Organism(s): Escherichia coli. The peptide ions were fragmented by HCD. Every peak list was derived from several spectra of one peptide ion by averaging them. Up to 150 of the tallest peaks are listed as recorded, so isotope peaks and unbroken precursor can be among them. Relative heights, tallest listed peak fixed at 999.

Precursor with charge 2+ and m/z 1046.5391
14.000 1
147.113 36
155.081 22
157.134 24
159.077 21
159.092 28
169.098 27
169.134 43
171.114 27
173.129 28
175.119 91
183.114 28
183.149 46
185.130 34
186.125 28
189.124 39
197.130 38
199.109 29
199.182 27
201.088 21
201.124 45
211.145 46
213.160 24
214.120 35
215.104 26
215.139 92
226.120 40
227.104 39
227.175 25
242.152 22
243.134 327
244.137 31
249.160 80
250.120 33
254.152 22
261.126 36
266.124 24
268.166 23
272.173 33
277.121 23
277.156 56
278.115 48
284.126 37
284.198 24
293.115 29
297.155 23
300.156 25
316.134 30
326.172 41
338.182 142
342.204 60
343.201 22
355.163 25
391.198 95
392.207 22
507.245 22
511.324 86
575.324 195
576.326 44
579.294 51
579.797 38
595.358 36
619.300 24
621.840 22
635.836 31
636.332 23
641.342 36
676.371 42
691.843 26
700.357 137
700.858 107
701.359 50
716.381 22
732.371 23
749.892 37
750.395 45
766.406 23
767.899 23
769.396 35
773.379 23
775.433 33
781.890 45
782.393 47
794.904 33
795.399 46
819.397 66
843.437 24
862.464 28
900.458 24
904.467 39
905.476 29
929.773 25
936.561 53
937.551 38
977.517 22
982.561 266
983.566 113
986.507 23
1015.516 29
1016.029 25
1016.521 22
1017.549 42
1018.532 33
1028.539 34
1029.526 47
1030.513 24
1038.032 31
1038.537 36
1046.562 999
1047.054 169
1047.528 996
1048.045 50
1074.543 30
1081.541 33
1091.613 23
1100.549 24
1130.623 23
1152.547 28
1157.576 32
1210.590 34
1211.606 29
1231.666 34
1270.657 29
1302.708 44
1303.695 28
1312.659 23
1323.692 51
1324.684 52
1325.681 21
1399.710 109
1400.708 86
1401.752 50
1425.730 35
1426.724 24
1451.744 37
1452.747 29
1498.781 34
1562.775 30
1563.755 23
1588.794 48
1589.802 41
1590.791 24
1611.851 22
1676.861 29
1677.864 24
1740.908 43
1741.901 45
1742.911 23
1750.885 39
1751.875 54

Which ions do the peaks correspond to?
175.119  y1 +R
338.182  y2 +Y
766.406  y6
1081.541  y9 +SDI
1210.590  y10 +E
1323.692  y11 +L
1451.744  y12 +Q
1588.794  y13 +H
794.904  y13^2
278.115  b2 +NY
391.198  b3 +L
641.342  b5 +IH
769.396  b6 +Q
1425.730  b12
862.464  y7-17
977.517  y8-17
250.120  a2
1038.032  parent-17^2
392.207  b3+i
795.399  y13^2+i
1038.537  parent-17^2+i
1211.606  y10+i
1324.684  y11+i
1325.681  y11+2i
1426.724  b12+i
1452.747  y12+i
1589.802  y13+i
1590.791  y13+2i

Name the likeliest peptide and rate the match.
NYLIHQLESDIVTIDYR
Reliability: 99%

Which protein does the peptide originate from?
S-adenosylmethionine decarboxylase proenzyme (speD, P0A7F6), residues 150 to 166.

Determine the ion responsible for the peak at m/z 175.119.
Assignment for m/z 175.119: y1, i.e. the last residue (R), charge 1+.

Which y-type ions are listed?
y1, y2, y6, y9, y10, y11, y12 and y13.